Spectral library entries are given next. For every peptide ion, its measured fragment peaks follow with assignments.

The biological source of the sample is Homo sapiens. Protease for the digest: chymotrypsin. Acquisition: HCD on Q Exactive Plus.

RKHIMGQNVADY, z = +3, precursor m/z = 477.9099
101.071  0.035 "imm Q" | 110.071  0.060 "imm H" | 112.087  0.054 "imm R-NH3" | 119.049  0.054 | 120.081  0.129 | 123.044  0.058 | 129.102  0.054 | 136.076  0.784 "imm Y" |
141.066  0.033 | 147.044  0.052 | 159.076  0.043 "int(AD-CO)" | 165.054  0.562 | 166.086  0.160 | 173.128  0.055 | 182.081  0.958 "y1" | 186.087  0.053 "int(GQ)" |
186.124  0.057 "int(NV-CO)" | 187.071  0.093 "int(AD)" | 214.118  0.046 "int(NV)" | 216.065  0.049 | 237.086  0.089 | 251.102  0.204 | 253.118  0.062 | 262.070  0.139 |
279.097  0.121 "y2-H2O" | 283.103  0.037 | 285.202  0.068 "b2" | 297.108  0.442 "y2" | 300.130  0.046 "int(GQN)" | 334.847  0.082 | 340.524  0.075 | 417.727  0.048 "b7-NH3 2+" |
422.260  0.068 "b3" | 426.236  0.186 "b7 2+" | 460.746  0.148 | 469.259  0.090 | 474.254  0.032 "b8-H2O 2+" | 474.745  0.239 "b8-NH3 2+" | 483.257  1.000 "b8 2+" | 488.739  0.058 |
501.761  0.031 | 507.349  0.051 "a4" | 510.281  0.137 "int(KHIM)" | 518.792  0.385 | 523.786  0.034 "b9-H2O 2+" | 524.278  0.111 "b9-NH3 2+" | 532.791  0.418 "b9 2+" | 535.346  0.087 "b4" |
545.799  0.065 | 554.310  0.058 | 559.795  0.073 "b10-NH3 2+" | 568.311  0.132 "b10 2+" | 617.309  0.061 "b11-NH3 2+" | 625.824  0.178 "b11 2+" | 666.382  0.094 "b5" | 675.371  0.046 |
703.369  0.109 | 723.401  0.032 "b6" | 755.364  0.055 | 790.403  0.113 | 842.400  0.116 | 851.467  0.069 "b7" | 965.512  0.066 "b8" | 966.485  0.042
Match probability: 99%

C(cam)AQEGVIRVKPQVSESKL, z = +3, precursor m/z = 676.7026
101.071  0.115 "imm Q" | 113.071  0.104 | 129.102  1.000 | 132.102  0.097 "y1" | 133.043  0.283 "a1" | 136.076  0.086 | 141.066  0.195 | 187.054  0.091 |
204.080  0.787 "a2" | 216.134  0.243 "int(SK)" | 226.118  0.105 "int(PQ)" | 232.075  0.476 "b2" | 249.101  0.064 | 258.109  0.079 "int(QE)" | 260.196  0.121 "y2" | 325.187  0.064 "int(PQV)" |
347.229  0.200 "y3" | 360.133  0.281 "b3" | 430.193  0.147 | 444.244  0.100 "y8 2+" | 489.174  0.085 "b4" | 542.809  0.123 | 563.304  0.090 "y5" | 563.814  0.141 |
594.005  0.068 | 627.331  0.066 | 633.003  0.093 | 639.007  0.081 | 639.342  0.124 | 653.447  0.097 | 662.372  0.068 "y6" | 665.024  0.067 |
670.702  0.148 "prec-H2O 3+" | 671.029  0.286 "prec-NH3 3+" | 671.352  0.343 | 687.416  0.065 | 692.421  0.070 "y12 2+" | 704.921  0.082 | 756.392  0.114 | 769.435  0.134 |
770.463  0.377 "y14 2+" | 782.490  0.085 | 800.411  0.355 | 824.961  0.079 | 825.975  0.061 "y15-H2O 2+" | 826.477  0.068 "y15-NH3 2+" | 833.466  0.161 | 834.983  0.358 "y15 2+" |
841.436  0.093 "b15 2+" | 842.455  0.074 | 857.925  0.071 | 869.484  0.086 | 884.953  0.077 "b16 2+" | 887.482  0.294 "y8" | 890.500  0.184 "y16-NH3 2+" | 899.014  0.470 "y16 2+" |
910.546  0.106 | 915.439  0.108 | 934.533  0.143 "y17 2+" | 948.997  0.064 "b17 2+" | 949.496  0.097 "b17 2+ isotope" | 950.956  0.108 | 1013.524  0.069 "b9" | 1141.612  0.133 "b10"
Match probability: 99%

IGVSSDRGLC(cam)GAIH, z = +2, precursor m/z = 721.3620
101.071  0.013 | 110.071  0.306 "imm H" | 129.102  0.072 | 130.398  0.012 | 136.076  0.020 | 139.853  0.015 | 142.963  0.020 | 147.076  0.018 |
156.077  1.000 "y1" | 166.086  0.013 | 171.112  0.026 "b2" | 178.053  0.033 | 182.081  0.021 | 187.144  0.055 | 210.025  0.121 | 212.020  0.012 |
215.139  0.019 | 226.118  0.016 "int(GVS-H2O)" | 229.154  0.019 | 240.134  0.014 | 244.129  0.055 "int(GVS)" | 244.212  0.066 | 251.150  0.023 "y2-H2O" | 269.160  0.130 "y2" |
270.182  0.012 "b3" | 289.096  0.012 "int(C(cam)GA)" | 297.107  0.019 | 340.197  0.013 "y3" | 397.219  0.032 "y4" | 437.214  0.013 | 442.233  0.016 "y8 2+" | 482.300  0.020 |
537.764  0.014 | 543.267  0.017 "y10 2+" | 551.767  0.021 "b11 2+" | 557.244  0.022 "y5" | 573.291  0.020 | 586.778  0.035 "y11 2+" | 587.282  0.042 "b12 2+" | 636.314  0.021 "y12 2+" |
639.844  0.020 | 664.822  0.076 "y13 2+" | 690.366  0.012 | 712.358  0.083 "prec-H2O 2+" | 715.371  0.014 "b7" | 728.380  0.013 | 789.412  0.013 | 815.432  0.016 |
850.401  0.015 | 857.476  0.013 | 883.456  0.029 "y8" | 885.477  0.037 "b9" | 968.494  0.033 | 1045.502  0.027 "b10" | 1060.475  0.018 | 1074.503  0.013 |
1085.516  0.018 "y10" | 1102.525  0.023 "b11" | 1145.571  0.069 "a12" | 1172.547  0.035 "y11" | 1173.565  0.216 "b12" | 1258.655  0.257 "a13" | 1286.652  0.375 "b13" | 1328.615  0.017
Match probability: 99%